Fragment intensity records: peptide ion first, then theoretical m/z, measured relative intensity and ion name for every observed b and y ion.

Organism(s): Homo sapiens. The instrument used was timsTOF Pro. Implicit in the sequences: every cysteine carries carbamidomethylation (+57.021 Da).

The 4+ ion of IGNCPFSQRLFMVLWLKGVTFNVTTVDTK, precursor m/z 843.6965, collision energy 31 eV
248.16;55% (y2)
363.19;55% (y3)
439.23;21% (y8(2+))
445.19;89% (b4)
563.30;9% (y5)
660.83;34% (b11(2+))
664.35;36% (y6)
705.39;39% (y13(2+))
761.93;78% (y14(2+))
763.42;26% (y7)
775.88;36% (b13(2+))
776.34;35% (b7)
854.97;48% (y15(2+))
877.46;44% (y8)
911.51;21% (y16(2+))
925.47;63% (b15(2+))
982.01;66% (b16(2+))
1024.53;36% (y9)
1060.50;17% (b9)
1074.57;100% (b18(2+))
1248.16;31% (b21(2+))
1305.18;49% (b22(2+))

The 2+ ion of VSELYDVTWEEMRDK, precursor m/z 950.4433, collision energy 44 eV
316.15;57% (b3)
418.24;42% (y3)
429.23;100% (b4)
549.28;32% (y4)
678.32;64% (y5)
707.32;49% (b6)
806.39;10% (b7)
807.37;29% (y6)
993.45;46% (y7)
1094.49;31% (y8)
1193.56;33% (y9)
1308.59;31% (y10)

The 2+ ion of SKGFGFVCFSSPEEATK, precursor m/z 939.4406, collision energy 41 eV
248.16;79% (y2)
319.20;100% (y3)
420.22;58% (b4)
448.24;58% (y4)
477.25;64% (b5)
624.31;49% (b6)
674.34;17% (y6)
723.38;54% (b7)
848.40;35% (y8)
883.41;15% (b8)
995.47;46% (y9)
1155.50;14% (y10)
1458.66;61% (y13)
1559.68;93% (b14)

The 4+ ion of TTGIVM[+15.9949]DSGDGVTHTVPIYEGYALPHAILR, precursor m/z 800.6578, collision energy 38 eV
203.10;4% (b2)
260.12;13% (b3)
288.20;3% (y2)
305.20;10% (y5(2+))
353.72;20% (y6(2+))
373.21;17% (b4)
401.29;5% (y3)
410.26;10% (y7(2+))
445.78;6% (y8(2+))
472.28;7% (b5)
472.32;15% (y4)
527.31;11% (y9(2+))
555.82;12% (y10(2+))
609.38;16% (y5)
619.31;5% (b6)
620.35;5% (y11(2+))
694.31;8% (b14(2+))
701.88;11% (y12(2+))
706.44;100% (y6)
734.34;5% (b7)
744.84;2% (b15(2+))
758.42;7% (y13(2+))
794.37;9% (b16(2+))
806.95;17% (y14(2+))
819.52;13% (y7)
821.37;1% (b8)
842.90;3% (b17(2+))
856.48;2% (y15(2+))
878.39;3% (b9)
890.56;15% (y8)
899.44;3% (b18(2+))
907.00;1% (y16(2+))
975.53;4% (y17(2+))
980.97;1% (b19(2+))
993.42;3% (b10)
1026.06;8% (y18(2+))
1045.49;2% (b20(2+))
1050.44;3% (b11)
1053.62;4% (y9)
1074.00;4% (b21(2+))
1104.10;4% (y20(2+))
1110.64;7% (y10)
1149.51;3% (b12)
1190.13;2% (y22(2+))
1191.05;5% (b23(2+))
1233.64;2% (y23(2+))
1239.68;4% (y11)
1250.56;1% (b13)
1291.16;3% (y24(2+))
1364.65;1% (b26(2+))
1364.67;4% (y25(2+))
1387.62;2% (b14)
1402.75;5% (y12)
1414.21;4% (y26(2+))
1587.73;1% (b16)
1612.88;1% (y14)

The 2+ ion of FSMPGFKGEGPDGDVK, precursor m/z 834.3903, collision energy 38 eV
235.11;70% (b2)
246.18;100% (y2)
361.21;44% (y3)
366.15;72% (b3)
418.23;61% (y4)
463.20;52% (b4)
630.31;33% (y6)
667.29;56% (b6)
687.33;31% (y7)
795.39;20% (b7)
816.37;80% (y8)
852.41;33% (b8)
873.39;89% (y9)
981.45;69% (b9)
1001.49;45% (y10)
1148.56;17% (y11)
1250.55;33% (b12)
1302.63;20% (y13)

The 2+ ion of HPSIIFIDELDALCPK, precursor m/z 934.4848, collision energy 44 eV
235.12;100% (b2)
244.17;86% (y2)
322.15;43% (b3)
404.20;56% (y3)
517.28;66% (y4)
548.32;39% (b5)
588.32;34% (y5)
695.39;52% (b6)
703.34;53% (y6)
808.47;13% (b7)
816.43;49% (y7)
923.50;98% (b8)
945.47;32% (y8)
1060.50;54% (y9)
1173.58;53% (y10)
1280.65;27% (b11)